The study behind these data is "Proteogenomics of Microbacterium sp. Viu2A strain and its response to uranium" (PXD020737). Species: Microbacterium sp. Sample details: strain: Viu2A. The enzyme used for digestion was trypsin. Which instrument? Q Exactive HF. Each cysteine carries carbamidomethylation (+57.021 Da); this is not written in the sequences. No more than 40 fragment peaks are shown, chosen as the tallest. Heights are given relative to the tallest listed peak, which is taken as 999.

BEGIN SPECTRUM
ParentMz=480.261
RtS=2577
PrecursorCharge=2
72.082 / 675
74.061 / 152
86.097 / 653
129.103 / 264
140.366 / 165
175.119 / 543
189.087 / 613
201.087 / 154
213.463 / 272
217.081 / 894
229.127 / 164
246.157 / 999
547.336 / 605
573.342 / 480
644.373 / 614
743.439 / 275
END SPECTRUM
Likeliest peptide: SEVAVLDAR
Estimated confidence: 99%
Other possibilities: n/a
Mods: none
Formula: C40H70N12O15
Calculated monoisotopic mass: 958.5084 Da
Matched intensity: 79%
Backbone bonds with an ion: 5 of 8
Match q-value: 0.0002
Observed mass: 958.507 Da
Assigned peaks:
  175.119 y1
  246.157 y2
  573.342 y5
  644.373 y6
  743.439 y7
  217.081 b2
  229.127 y2-NH3
  189.087 a2
  72.082 immonium V
  86.097 immonium L/I